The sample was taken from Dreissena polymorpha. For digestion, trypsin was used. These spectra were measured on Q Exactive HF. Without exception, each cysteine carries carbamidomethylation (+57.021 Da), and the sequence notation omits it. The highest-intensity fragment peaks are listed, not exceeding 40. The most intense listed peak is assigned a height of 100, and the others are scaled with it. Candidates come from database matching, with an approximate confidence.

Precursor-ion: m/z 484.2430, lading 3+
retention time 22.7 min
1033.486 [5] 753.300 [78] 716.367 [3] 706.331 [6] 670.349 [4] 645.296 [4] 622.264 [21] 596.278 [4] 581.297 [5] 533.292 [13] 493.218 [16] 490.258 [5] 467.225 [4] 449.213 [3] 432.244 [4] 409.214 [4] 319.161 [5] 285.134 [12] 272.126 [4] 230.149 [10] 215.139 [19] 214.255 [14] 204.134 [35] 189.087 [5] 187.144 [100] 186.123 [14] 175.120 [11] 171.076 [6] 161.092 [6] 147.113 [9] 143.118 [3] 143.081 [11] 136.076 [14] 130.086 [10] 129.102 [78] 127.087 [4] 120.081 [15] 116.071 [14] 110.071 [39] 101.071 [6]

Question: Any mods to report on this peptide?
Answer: No, there is none to report.

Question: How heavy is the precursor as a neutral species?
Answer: By the relation M = (m/z − 1.00728) × 3, M is 1449.707 Da.

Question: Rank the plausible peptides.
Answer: STTKTDFHTLDGK, probability 99%

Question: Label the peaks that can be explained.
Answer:
110.071 imm. H
120.081 imm. F
129.102 y1-H2O+
130.086 y1-NH3+
147.113 y1+
161.092 a2+
171.076 b2-H2O+
186.123 y2-H2O+
189.087 b2+
204.134 y2+
272.126 b3-H2O+
319.161 y3+
409.214 y7++
432.244 y4+
467.225 internal-HTLD
533.292 y5+
581.297 y10++
670.349 y6+
1033.486 y9+

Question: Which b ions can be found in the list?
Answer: b2.